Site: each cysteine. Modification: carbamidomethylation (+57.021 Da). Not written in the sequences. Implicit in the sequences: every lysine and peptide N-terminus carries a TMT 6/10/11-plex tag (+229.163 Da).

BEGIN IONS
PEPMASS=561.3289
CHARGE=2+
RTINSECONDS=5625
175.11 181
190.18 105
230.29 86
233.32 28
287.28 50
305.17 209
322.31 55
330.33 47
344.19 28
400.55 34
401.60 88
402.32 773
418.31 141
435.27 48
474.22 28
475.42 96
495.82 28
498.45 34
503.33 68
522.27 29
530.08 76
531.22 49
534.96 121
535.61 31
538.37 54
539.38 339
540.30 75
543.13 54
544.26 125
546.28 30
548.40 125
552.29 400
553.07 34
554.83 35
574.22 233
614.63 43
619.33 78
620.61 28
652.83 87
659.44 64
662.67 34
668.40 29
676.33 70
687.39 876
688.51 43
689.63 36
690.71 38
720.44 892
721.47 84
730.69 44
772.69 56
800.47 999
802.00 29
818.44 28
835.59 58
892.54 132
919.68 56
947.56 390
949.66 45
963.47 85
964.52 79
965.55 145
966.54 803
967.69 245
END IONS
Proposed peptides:
* GDTALLFR | 99%
Chemical formula: C48[13C]4H85N12[15N]O14 | Calculated mass: 1120.6443 Da | Precursor error: -1.0 ppm | Bond coverage: 7 of 7 | Source protein: Serine/threonine-protein phosphatase PP1 isozyme 9 (PAPYR_125, A0ABQ8UUX6) | Position in protein: 95-102
Fragment annotation:
y1: 175.11
y2: 322.31
y3: 435.27
y4: 548.40
y5: 619.33
y6: 720.44
y7: 835.59
b1: 287.28
b2: 402.32
b3: 503.33
b4: 574.22
b5: 687.39
b6: 800.47
b7: 947.56
y2-NH3: 305.17
y7-NH3: 818.44
a3: 475.42
a4: 546.28
a5: 659.44
y7++ or y3-NH3: 418.31
precursor-H2O++: 552.29
b5 13C: 688.51
y6 13C: 721.47

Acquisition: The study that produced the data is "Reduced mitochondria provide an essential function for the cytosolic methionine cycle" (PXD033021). This sample is of Paratrimastix pyriformis origin. Sample details: material: cells; tmt channels: differential centrifugation subcellular fractions (LOPIT). Cleaved with trypsin. How were the spectra acquired? On Orbitrap Fusion, using CID. MS2 resolution: low (0.5 m/z tolerance).